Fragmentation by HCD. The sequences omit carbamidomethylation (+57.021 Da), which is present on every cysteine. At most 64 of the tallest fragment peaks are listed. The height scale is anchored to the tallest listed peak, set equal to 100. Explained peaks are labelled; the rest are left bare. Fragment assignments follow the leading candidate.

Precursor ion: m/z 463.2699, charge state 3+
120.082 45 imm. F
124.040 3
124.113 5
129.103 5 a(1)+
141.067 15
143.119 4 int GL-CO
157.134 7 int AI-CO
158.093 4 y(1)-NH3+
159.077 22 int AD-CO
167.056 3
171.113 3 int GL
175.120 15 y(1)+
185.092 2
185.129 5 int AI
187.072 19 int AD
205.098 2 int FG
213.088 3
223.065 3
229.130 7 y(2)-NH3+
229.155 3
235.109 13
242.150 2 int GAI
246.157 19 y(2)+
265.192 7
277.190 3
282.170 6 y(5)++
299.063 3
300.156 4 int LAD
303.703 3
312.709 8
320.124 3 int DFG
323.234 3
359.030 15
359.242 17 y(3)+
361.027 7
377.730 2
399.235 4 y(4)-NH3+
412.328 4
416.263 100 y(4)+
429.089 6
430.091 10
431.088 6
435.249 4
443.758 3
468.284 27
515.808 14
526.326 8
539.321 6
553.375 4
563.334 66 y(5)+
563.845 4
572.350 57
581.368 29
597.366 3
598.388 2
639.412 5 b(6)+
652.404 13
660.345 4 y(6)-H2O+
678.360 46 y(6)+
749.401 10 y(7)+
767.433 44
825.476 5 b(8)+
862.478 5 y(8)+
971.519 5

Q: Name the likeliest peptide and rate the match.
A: [Carbamyl]-LGAIKLADFGLAR
ID confidence: strong, 85%

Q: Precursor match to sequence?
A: Theory gives m/z 463.2734; the error is then -7.5 ppm.

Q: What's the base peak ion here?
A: m/z 416.263, ion y(4)+, the last 4 residues (GLAR), charge 1+.

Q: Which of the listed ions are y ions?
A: y1, y2, y3, y4, y5, y6, y7 and y8.